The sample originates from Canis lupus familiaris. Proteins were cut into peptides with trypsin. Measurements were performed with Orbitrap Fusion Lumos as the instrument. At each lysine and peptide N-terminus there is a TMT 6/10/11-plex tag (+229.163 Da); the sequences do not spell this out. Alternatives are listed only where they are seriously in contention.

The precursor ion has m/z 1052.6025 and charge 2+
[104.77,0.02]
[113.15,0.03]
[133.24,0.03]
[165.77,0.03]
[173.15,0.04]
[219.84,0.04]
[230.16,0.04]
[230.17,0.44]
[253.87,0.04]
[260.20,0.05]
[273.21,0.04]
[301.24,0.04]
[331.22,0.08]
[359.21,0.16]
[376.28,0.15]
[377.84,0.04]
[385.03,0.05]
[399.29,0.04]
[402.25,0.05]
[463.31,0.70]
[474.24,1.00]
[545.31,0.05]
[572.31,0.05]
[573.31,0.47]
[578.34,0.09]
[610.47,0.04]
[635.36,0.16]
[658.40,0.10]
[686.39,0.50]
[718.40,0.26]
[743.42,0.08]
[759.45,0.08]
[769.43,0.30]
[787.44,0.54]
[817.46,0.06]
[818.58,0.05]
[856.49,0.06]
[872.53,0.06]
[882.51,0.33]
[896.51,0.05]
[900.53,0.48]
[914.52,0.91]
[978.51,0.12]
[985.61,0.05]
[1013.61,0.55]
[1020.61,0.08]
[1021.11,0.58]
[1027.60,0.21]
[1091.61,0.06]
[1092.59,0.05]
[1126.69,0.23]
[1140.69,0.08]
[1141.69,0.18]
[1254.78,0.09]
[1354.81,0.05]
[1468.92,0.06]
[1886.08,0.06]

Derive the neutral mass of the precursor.
Taking the proton mass 1.00728 off the m/z and then multiplying by 2 gives 2103.190 Da.

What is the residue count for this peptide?
Residues: 15.

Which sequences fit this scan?
EDVLTLLLPVM[Oxidation]GDSK, probability 99%

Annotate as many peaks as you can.
474.24 b2, 914.52 y7-CH4SO, 463.31 y2, 1013.61 b7, 787.44 b5, 686.39 b4, 900.53 b6, 573.31 b3, 230.17 intact tag, 882.51 b6-H2O, 769.43 b5-H2O, 718.40 y5-CH4SO, 1126.69 b8, 1027.60 y8-CH4SO, 359.21 b1, 635.36 y4, 376.28 y1, 978.51 y7, 658.40 a4, 578.34 y3, 1020.61 prec-CH4SO(2+), 1140.69 y9-CH4SO, 331.22 a1, 759.45 a5, 872.53 a6, 817.46 y6-CH4SO, 545.31 a3, 985.61 a7, 1354.81 y11-CH4SO

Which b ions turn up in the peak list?
b1, b2, b3, b4, b5, b6, b7 and b8.

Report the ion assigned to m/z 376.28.
m/z 376.28 is due to y1, that is, the last residue (K), charge 1+.

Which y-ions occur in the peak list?
y1, y2, y3, y4 and y7.

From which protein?
26S proteasome non-ATPase regulatory subunit 2 (PSMD2, A0A8C0TPV3), residues 495 to 509.